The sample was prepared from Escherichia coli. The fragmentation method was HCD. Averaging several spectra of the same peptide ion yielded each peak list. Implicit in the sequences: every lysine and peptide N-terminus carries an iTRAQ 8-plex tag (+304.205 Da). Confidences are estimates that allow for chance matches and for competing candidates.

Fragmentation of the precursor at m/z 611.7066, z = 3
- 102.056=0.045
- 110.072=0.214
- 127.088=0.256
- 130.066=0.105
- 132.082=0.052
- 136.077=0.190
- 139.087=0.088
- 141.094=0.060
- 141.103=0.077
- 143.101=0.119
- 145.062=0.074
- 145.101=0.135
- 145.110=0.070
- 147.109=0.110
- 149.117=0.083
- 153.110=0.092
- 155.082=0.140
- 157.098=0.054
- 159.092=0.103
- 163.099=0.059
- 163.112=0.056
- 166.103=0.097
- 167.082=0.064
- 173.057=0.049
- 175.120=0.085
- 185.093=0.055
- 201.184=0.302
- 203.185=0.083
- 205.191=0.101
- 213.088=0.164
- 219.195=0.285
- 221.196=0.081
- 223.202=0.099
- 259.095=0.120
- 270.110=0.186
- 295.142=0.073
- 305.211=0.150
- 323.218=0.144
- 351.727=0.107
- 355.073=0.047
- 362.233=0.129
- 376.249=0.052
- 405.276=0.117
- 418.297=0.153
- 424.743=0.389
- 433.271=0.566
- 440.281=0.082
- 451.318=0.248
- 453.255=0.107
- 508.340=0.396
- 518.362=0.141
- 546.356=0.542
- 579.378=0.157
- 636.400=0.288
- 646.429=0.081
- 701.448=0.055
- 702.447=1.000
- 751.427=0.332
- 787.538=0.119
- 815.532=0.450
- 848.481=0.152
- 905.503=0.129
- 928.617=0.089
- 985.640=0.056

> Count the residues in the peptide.
Length: 14 residues.

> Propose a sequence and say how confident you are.
GAIVGIIGPN(deam)GAGK
Conf.: firm

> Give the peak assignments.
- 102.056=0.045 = unassigned
- 110.072=0.214 = unassigned
- 127.088=0.256 = GP-CO internal
- 130.066=0.105 = unassigned
- 132.082=0.052 = unassigned
- 136.077=0.190 = unassigned
- 139.087=0.088 = unassigned
- 141.094=0.060 = unassigned
- 141.103=0.077 = unassigned
- 143.101=0.119 = unassigned
- 145.062=0.074 = N(deam)G-CO internal
- 145.101=0.135 = unassigned
- 145.110=0.070 = unassigned
- 147.109=0.110 = unassigned
- 149.117=0.083 = unassigned
- 153.110=0.092 = unassigned
- 155.082=0.140 = GP internal
- 157.098=0.054 = VG internal
- 159.092=0.103 = unassigned
- 163.099=0.059 = unassigned
- 163.112=0.056 = unassigned
- 166.103=0.097 = unassigned
- 167.082=0.064 = unassigned
- 173.057=0.049 = N(deam)G internal
- 175.120=0.085 = unassigned
- 185.093=0.055 = PN(deam)-CO internal
- 201.184=0.302 = unassigned
- 203.185=0.083 = unassigned
- 205.191=0.101 = unassigned
- 213.088=0.164 = PN(deam) internal
- 219.195=0.285 = unassigned
- 221.196=0.081 = unassigned
- 223.202=0.099 = unassigned
- 259.095=0.120 = unassigned
- 270.110=0.186 = GPN(deam) internal
- 295.142=0.073 = unassigned
- 305.211=0.150 = whole tag
- 323.218=0.144 = unassigned
- 351.727=0.107 = unassigned
- 355.073=0.047 = unassigned
- 362.233=0.129 = b1
- 376.249=0.052 = unassigned
- 405.276=0.117 = a2
- 418.297=0.153 = unassigned
- 424.743=0.389 = y6++
- 433.271=0.566 = b2
- 440.281=0.082 = unassigned
- 451.318=0.248 = y1
- 453.255=0.107 = y7++
- 508.340=0.396 = y2
- 518.362=0.141 = a3
- 546.356=0.542 = b3
- 579.378=0.157 = y3
- 636.400=0.288 = y4
- 646.429=0.081 = unassigned
- 701.448=0.055 = unassigned
- 702.447=1.000 = b5
- 751.427=0.332 = y5
- 787.538=0.119 = a6
- 815.532=0.450 = b6
- 848.481=0.152 = y6
- 905.503=0.129 = y7
- 928.617=0.089 = b7
- 985.640=0.056 = b8

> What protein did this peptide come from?
Energy-dependent translational throttle protein EttA (ettA, P0A9W3), residues 349 to 362.

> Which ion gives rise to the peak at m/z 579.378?
It is y3 at m/z 579.378: the last 3 residues (AGK), charge 1+.

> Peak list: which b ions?
b1, b2, b3, b5, b6, b7 and b8.